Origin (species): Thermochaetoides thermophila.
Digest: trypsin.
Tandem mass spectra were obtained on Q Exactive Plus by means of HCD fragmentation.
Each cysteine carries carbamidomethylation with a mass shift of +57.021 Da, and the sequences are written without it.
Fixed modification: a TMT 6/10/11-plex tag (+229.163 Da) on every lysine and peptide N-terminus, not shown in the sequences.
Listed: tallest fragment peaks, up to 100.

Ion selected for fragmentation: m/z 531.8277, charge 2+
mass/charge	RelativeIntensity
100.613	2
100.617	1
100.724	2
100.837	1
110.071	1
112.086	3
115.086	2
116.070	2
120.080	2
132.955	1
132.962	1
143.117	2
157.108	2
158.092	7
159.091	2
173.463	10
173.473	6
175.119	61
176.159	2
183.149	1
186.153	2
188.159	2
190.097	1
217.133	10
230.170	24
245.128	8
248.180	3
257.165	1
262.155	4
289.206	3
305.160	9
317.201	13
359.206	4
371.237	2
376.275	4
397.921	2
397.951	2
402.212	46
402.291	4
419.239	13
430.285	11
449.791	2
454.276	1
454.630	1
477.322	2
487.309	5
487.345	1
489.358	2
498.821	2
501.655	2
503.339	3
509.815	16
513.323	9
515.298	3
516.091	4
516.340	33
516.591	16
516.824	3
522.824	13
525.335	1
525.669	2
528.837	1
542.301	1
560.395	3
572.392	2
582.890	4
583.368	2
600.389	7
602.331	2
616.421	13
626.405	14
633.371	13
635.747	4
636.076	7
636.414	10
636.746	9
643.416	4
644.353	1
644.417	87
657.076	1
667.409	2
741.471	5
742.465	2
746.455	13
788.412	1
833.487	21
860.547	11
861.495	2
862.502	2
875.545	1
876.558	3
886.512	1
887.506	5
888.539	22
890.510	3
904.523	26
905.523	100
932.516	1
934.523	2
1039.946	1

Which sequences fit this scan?
SLTLPFR
Assignment confidence: fairly high, 85%
Alternatives: another sequence or form [very low, 15%]

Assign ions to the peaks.
* 112.09 = immonium R-NH3
* 120.08 = immonium F
* 157.11 = y1-H2O
* 158.09 = y1-NH3
* 175.12 = y1
* 217.13 = PF-CO internal
* 230.17 = cleaved tag
* 245.13 = PF internal
* 289.21 = a1
* 305.16 = y2-NH3
* 317.20 = b1
* 402.21 = y3-NH3
* 402.29 = a2
* 419.24 = y3
* 430.29 = b2
* 503.34 = a3
* 513.32 = b3-H2O
* 515.30 = y4-NH3
* 522.82 = p-H2O^2
* 616.42 = a4
* 626.41 = b4-H2O
* 633.37 = y5
* 644.42 = b4
* 741.47 = b5
* 746.46 = y6
* 860.55 = a6
* 888.54 = b6